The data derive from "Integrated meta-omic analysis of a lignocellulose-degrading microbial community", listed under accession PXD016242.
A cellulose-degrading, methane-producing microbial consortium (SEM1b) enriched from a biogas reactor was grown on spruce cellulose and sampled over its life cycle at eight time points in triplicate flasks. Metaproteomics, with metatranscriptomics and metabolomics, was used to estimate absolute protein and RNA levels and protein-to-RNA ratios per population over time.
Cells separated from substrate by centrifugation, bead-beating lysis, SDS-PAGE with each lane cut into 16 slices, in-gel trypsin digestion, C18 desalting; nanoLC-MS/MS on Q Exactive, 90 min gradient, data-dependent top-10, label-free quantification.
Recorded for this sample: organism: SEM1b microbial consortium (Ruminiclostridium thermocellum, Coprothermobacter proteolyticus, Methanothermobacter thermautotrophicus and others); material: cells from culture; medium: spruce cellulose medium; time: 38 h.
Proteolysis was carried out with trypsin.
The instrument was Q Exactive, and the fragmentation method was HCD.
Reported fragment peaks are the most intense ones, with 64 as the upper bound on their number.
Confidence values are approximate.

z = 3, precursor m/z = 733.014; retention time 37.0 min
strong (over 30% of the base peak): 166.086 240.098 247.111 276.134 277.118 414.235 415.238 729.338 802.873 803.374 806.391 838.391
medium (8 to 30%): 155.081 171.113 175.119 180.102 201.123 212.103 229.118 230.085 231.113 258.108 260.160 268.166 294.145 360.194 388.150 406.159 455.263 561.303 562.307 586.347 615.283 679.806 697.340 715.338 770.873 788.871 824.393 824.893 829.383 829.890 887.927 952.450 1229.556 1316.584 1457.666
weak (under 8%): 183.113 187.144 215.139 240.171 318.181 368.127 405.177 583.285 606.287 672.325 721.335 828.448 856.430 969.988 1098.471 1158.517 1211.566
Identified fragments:
  166.086 y1
  294.145 y2
  721.335 y12^2
  247.111 b2
  360.194 b3
  1229.556 b11
  615.283 b11^2
  1457.666 b13
  729.338 b13^2
  802.873 b14^2
  838.391 b15^2
  887.927 b16^2
  952.450 b17^2
  276.134 y2-H2O
  277.118 y2-NH3
  405.177 y3-H2O
  406.159 y3-NH3
  183.113 b2-CH4SO
  829.383 b15-H2O^2
  171.113 int AV
  201.123 int IS
  229.118 int DL
  240.098 int EQ-H2O
  258.108 int EQ
  318.181 int FAV
  803.374 b14^2+i
  829.890 b15-H2O^2+i
Match: VM(+15.99)ISATHSRDDLDFAVEQF
Confidence: secure, 99%
Other candidates: nothing close
Modified residues: oxidation on M2
Calculated mass: 2196.0157 Da
Intensity explained: 58%
Bond coverage: 10 of 18
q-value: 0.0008
Taxon: Coprothermobacter proteolyticus
Order not fixed by the main ion series: V1-M2, S4-H7, S8-D11, L12-D13